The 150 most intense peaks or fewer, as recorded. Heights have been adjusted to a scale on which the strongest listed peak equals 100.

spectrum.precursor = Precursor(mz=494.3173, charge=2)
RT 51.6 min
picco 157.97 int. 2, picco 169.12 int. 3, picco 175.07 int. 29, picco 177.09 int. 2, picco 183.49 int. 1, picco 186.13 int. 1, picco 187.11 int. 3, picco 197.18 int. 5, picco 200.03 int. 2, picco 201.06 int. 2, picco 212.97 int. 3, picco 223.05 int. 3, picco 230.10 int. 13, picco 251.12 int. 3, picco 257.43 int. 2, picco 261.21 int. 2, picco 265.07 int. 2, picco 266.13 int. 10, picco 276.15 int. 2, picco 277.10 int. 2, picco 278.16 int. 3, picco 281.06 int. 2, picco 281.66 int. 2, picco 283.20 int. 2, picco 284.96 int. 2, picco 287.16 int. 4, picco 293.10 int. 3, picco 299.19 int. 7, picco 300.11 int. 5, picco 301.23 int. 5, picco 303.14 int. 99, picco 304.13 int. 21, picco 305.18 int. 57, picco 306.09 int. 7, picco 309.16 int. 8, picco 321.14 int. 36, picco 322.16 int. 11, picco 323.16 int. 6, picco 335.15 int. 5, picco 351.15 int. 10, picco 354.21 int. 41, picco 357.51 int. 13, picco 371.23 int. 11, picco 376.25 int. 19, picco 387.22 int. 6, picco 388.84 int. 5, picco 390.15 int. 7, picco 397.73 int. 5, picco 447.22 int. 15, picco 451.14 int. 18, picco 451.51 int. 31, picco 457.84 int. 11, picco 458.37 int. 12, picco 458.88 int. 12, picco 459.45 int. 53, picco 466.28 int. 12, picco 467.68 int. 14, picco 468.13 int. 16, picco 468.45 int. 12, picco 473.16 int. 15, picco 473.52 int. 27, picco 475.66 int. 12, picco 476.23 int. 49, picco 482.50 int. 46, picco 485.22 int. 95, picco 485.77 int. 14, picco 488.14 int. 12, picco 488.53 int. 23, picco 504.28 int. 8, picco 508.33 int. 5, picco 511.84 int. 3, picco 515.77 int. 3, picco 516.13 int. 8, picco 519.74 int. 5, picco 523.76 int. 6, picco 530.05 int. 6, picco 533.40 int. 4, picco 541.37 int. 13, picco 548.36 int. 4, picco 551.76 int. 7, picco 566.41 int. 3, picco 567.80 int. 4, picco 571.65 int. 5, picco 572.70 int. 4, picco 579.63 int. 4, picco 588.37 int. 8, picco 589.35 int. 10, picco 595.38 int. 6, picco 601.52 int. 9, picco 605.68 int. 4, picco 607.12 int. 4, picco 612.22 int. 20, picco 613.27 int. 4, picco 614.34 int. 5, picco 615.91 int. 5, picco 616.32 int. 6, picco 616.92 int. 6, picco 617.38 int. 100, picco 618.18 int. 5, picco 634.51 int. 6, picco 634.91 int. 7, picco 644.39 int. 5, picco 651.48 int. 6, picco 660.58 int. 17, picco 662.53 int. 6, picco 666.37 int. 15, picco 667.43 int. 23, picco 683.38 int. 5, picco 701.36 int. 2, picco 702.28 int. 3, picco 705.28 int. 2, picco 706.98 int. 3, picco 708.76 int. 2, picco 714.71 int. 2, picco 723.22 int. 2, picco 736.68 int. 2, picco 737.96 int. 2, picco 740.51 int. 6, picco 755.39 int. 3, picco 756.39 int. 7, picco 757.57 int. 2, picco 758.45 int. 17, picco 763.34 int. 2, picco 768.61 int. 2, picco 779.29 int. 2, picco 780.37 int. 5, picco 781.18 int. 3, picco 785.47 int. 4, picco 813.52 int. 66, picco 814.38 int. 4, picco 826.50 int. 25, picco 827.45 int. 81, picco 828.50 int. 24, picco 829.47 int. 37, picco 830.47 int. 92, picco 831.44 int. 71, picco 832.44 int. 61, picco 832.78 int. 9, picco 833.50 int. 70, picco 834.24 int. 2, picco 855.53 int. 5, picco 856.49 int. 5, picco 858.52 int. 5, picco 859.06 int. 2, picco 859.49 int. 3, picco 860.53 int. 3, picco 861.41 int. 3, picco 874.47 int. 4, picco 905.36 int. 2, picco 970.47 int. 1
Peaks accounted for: 175.07: y1 +R; 371.23: y3 +PV; 541.37: y5 +GL; 612.22: y6 +A; 376.25: b1 +(+304.21)-A; 447.22: b2 +A; 504.28: b3 +G; 617.38: b4 +L; 813.52: b6 +PV; 476.23: a3; 485.22: p-18^2; 613.27: y6 isotope; 618.18: b4 isotope; 814.38: b6 isotope
First choice: (+304.21)-AAGLPVR
P(correct): 90%
Modifications: a TMTpro tag on the N-terminus
Chemical formula: C38[13C]7H79N11[15N]2O11
Monoisotopic mass: 986.6198 Da
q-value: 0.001
Measured neutral mass: 986.620 Da
Order taken from the database: P5-V6

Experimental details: This sample is of Streptomyces formicae origin. Conditions of this sample: material: whole-cell biomass; medium: SFM agar; time: 5 days growth. Peptides were generated by digestion with trypsin. Spectra were recorded on Orbitrap Eclipse using CID fragmentation. The fragment scans are low resolution (about ±0.5 m/z).